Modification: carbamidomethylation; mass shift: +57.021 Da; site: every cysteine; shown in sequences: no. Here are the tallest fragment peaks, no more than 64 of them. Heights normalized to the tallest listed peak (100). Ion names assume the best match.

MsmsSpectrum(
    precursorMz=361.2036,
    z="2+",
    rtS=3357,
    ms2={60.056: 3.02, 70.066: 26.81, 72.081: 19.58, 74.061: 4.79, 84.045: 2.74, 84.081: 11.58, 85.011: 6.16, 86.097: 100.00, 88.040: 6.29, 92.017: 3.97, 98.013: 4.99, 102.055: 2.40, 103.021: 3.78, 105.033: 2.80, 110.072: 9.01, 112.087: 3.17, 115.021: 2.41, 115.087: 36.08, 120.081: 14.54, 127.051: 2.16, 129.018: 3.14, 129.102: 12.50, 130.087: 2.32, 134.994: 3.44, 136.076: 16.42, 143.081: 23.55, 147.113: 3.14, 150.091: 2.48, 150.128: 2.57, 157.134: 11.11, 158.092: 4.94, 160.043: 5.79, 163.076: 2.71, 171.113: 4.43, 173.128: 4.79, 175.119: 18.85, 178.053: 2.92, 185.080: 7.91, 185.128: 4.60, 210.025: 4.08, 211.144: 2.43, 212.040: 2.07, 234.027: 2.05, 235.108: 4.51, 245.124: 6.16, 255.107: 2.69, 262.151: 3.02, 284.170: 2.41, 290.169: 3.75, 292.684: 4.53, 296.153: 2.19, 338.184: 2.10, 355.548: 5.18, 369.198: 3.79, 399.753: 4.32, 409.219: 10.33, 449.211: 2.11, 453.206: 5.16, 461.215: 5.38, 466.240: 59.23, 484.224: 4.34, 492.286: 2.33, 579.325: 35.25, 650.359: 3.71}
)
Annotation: 175.119 is y1, 262.151 is y2, 409.219 is y3, 466.240 is y4, 579.325 is y5, 290.169 is y5^2+, 650.359 is y6, 143.081 is b2, 158.092 is y1-NH3, 245.124 is y2-NH3, 449.211 is y4-NH3, 115.087 is a2, 157.134 is int AL-CO, 171.113 is int LG, 185.128 is int AL, 235.108 is int FS, 86.097 is L/I immonium, 112.087 is R-NH3 immonium, 120.081 is F immonium
Interpretation: AALGFSR - good; or AALFGSR - speculative
Another sequence also explains some of the peaks.
Modifications: none | Calculated monoisotopic mass: 720.3919 Da | Share of listed intensity explained: 60% | Bonds covered: 6 of 6 | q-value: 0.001 | Measured neutral mass: 720.393 Da | Stretches of unproven order: none

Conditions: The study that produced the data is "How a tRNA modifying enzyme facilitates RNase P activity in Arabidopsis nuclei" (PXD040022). Taxonomy: Nicotiana benthamiana. Recorded for this sample: material: leaves; extract: immunoprecipitation. The proteins were cleaved with trypsin. The peptides were measured on Q Exactive.